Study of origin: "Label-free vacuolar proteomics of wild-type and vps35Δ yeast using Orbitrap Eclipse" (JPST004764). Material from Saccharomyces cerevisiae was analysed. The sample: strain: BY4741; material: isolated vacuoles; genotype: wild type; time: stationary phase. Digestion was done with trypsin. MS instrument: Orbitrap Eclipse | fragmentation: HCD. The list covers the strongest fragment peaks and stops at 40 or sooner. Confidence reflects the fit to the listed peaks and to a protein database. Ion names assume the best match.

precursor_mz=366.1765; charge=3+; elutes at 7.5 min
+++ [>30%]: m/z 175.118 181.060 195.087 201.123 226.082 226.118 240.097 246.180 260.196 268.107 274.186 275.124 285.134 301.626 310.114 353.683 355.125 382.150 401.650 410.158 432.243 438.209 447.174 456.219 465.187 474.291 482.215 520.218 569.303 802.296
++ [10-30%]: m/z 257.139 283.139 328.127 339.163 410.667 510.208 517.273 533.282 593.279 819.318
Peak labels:
- b2-H2O, 226.082
- y2, 260.196
- int. HGD, 310.114
- y6²⁺, 353.683
- b7-H2O²⁺, 410.158
- y4, 432.243
- int. HGDK, 438.209
- int. HHGD, 447.174
- b4-H2O, 510.208
- y5, 569.303
- b7-H2O, 819.318
Likeliest peptide: ENFHHGDKL
Certainty: 0.99
Lower-ranked matches: none close
PTMs: none | Elemental formula: C48H69N15O15 | Calculated mass: 1095.5098 Da | Precursor mass error: -1.9 ppm | Intensity explained: 32% | Backbone bonds with an ion: 4 of 8